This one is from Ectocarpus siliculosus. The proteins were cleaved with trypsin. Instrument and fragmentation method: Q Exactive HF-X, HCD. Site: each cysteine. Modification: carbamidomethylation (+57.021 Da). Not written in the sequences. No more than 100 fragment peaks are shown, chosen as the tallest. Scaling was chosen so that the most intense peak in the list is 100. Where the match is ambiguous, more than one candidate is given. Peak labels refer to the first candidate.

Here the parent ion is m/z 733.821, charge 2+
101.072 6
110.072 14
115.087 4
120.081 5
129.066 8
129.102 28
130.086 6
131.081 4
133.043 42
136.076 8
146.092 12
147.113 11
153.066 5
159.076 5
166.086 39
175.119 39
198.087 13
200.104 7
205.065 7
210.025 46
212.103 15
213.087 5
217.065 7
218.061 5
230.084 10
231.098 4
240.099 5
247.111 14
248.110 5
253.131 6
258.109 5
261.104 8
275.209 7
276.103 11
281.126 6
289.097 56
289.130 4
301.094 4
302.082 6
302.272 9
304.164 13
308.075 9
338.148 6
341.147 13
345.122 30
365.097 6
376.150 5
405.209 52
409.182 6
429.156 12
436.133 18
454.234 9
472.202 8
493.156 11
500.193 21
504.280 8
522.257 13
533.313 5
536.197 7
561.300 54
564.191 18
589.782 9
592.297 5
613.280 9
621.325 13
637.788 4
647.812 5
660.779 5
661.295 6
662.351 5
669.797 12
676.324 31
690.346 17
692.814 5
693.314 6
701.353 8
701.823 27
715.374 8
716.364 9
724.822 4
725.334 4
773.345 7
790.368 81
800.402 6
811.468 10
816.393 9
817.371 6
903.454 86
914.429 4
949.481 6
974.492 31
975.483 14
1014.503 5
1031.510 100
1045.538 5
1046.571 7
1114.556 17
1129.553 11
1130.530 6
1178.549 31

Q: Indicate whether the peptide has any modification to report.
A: Yes, it is modified: oxidation on M4.

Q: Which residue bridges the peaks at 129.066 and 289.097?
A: The spacing comes out at 160.031. That corresponds to cysteine (C) with carbamidomethylation, residue mass 160.031.

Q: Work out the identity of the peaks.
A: [(175.12, "y1 +R"), (304.16, "y2 +E"), (405.21, "y3 +T"), (504.28, "y4 +V"), (561.30, "y5 +G"), (676.32, "y6 +D"), (790.37, "y7 +N"), (903.45, "y8 +L"), (974.49, "y9 +A"), (1031.51, "y10 +G"), (1178.55, "y11 +M(ox)"), (589.78, "y11++"), (669.80, "y12++ +C"), (129.07, "b2 +AG"), (289.10, "b3 +C"), (436.13, "b4 +M(ox)"), (493.16, "b5 +G"), (564.19, "b6 +A"), (773.35, "y7-NH3"), (1114.56, "y11-CH4SO"), (660.78, "y12-H2O++"), (429.16, "b5-CH4SO"), (500.19, "b6-CH4SO"), (613.28, "b7-CH4SO"), (101.07, "a2"), (261.10, "a3"), (536.20, "a6"), (701.82, "prec-CH4SO++"), (724.82, "prec-H2O++"), (205.07, "internal M(ox)G"), (213.09, "internal TE-H2O"), (218.06, "internal GC"), (231.10, "internal TE"), (276.10, "internal M(ox)GA"), (308.08, "internal CM(ox)"), (365.10, "internal GCM(ox)"), (133.04, "imm(C(cam))")]

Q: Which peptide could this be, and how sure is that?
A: AGCM(ox)GALNDGVTER - confident